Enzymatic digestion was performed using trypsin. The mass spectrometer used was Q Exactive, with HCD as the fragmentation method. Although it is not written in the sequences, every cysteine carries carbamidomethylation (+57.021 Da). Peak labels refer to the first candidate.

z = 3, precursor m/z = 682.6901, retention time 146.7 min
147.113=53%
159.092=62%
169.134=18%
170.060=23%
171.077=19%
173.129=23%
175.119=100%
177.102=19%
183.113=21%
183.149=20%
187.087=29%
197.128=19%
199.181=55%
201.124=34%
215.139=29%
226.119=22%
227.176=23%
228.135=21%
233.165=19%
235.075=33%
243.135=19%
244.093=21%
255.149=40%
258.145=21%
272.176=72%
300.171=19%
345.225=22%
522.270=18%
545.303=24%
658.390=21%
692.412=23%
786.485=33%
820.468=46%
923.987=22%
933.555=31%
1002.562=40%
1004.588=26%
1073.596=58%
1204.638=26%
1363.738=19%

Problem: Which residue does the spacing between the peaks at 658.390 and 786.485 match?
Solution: The peaks are 128.095 apart, matching lysine (K) with residue mass 128.095.

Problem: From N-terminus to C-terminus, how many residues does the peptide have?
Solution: The peptide has 18 residues.

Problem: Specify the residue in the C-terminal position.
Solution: Arginine, written R.

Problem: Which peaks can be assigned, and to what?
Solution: 175.119: y(1) | 345.225: y(3) | 545.303: y(5) | 658.390: y(6) | 786.485: y(7) | 1002.562: y(9) | 1073.596: y(10) | 1204.638: y(11) | 300.171: b(2) | 272.176: a(2) | 159.092: imm(W)

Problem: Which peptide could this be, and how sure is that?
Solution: WLLNEDAMATDKLAEGIR (90%)